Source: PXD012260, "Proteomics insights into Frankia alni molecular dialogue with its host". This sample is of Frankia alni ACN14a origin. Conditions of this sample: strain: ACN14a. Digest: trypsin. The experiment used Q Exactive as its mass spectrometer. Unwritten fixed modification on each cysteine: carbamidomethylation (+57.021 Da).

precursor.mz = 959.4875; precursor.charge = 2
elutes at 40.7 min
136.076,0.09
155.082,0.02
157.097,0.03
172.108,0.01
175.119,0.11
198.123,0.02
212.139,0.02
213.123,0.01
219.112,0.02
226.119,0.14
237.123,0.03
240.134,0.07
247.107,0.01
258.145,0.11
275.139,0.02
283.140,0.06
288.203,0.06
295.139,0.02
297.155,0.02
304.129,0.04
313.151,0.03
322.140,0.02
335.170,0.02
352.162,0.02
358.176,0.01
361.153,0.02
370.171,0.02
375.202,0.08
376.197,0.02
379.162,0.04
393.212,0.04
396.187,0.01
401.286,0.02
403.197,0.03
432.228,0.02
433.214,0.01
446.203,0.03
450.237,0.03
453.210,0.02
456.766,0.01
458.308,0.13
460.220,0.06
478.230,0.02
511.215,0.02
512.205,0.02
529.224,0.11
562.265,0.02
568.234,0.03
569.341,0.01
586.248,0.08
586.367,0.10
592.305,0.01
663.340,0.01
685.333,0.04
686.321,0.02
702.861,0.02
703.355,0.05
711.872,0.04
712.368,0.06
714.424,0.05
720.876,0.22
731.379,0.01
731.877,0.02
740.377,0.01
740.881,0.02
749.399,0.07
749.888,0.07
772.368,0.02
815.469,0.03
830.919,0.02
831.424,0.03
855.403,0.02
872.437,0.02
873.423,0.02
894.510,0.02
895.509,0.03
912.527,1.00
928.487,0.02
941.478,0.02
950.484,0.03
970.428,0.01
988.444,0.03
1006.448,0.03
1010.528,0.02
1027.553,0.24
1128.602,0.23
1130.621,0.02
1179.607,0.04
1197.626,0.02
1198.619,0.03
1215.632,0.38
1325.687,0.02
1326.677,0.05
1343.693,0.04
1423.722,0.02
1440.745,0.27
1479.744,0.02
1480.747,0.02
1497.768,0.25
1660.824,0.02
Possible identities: {"VGTYGPQSTDPTQQGLLR": "99%"}
Formula: C82H132N24O29
Mass error: +0.6 ppm
Matched intensity: 82%
Bond coverage: 16 of 17
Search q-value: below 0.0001
From protein: Sugar transporter sugar binding protein (FRAAL0960, Q0RS39)
Taxon: Frankia alni
Measured neutral mass: 1916.960 Da
Ion assignments:
136.076 → Imm-Y
155.082 → internal GP
157.097 → b2
175.119 → y1
198.123 → internal PQ-CO
226.119 → internal PQ
240.134 → b3-H2O
258.145 → b3
283.140 → internal GPQ
288.203 → y2
295.139 → internal PQS-H2O
304.129 → internal GTY-H2O
313.151 → internal PQS
322.140 → internal GTY
370.171 → internal GPQS
379.162 → internal GTYG
401.286 → y3
403.197 → b4-H2O
446.203 → internal YGPQ
450.237 → a5
458.308 → y4
460.220 → b5-H2O
478.230 → b5
529.224 → internal PQSTD
569.341 → y5-NH3
586.367 → y5
663.340 → y12-H2O(2+)
685.333 → b7-H2O
686.321 → b7-NH3
711.872 → y13-H2O(2+)
712.368 → y13-NH3(2+)
714.424 → y6
720.876 → y13(2+)
740.377 → y14-H2O(2+)
740.881 → y14-H2O(2+) iso1
772.368 → b8-H2O
815.469 → y7
830.919 → y15(2+)
872.437 → y16-H2O(2+)
894.510 → y8-H2O
912.527 → y8
950.484 → precursor-H2O(2+)
988.444 → b10-H2O
1006.448 → b10
1010.528 → y9-NH3
1027.553 → y9
1128.602 → y10
1197.626 → y11-H2O
1198.619 → y11-H2O iso1
1215.632 → y11
1325.687 → y12-H2O
1326.677 → y12-NH3
1343.693 → y12
1423.722 → y13-NH3
1440.745 → y13
1479.744 → y14-H2O
1480.747 → y14-NH3
1497.768 → y14
1660.824 → y15